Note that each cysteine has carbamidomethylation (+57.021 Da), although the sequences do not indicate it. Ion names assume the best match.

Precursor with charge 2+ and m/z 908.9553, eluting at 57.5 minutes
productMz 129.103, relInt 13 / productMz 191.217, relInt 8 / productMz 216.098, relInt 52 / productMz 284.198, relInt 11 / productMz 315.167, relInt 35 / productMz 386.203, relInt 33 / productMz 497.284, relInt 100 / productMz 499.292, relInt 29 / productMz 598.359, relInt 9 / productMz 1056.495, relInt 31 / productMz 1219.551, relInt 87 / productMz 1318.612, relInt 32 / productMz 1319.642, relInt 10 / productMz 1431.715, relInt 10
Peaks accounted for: y5 (497.284), y10 (1056.495), y11 (1219.551), y12 (1318.612), y13 (1431.715), b2 (216.098), b3 (315.167), b4 (386.203), b5 (499.292), b6 (598.359), int(VAL) (284.198)
Sequences that fit:
- SQVALVYGQMNEPPGAR	probable
Modified residues: none | Formula: C78H125N23O25S | Mass error: +1.3 ppm | Explained intensity: 93% | Bonds covered: 7 of 16 | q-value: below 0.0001 | Protein match: ATP synthase subunit beta (atpD, A1B8P0) | Organism: Paracoccus denitrificans | Precursor neutral mass: 1815.896 Da | Order not fixed by the main ion series: S1-Q2, G8-E12, P13-R17

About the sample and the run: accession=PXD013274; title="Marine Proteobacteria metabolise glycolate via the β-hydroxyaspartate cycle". The sample was obtained from Paracoccus denitrificans PD1222. Cleaved with trypsin. Data were collected on Q Exactive.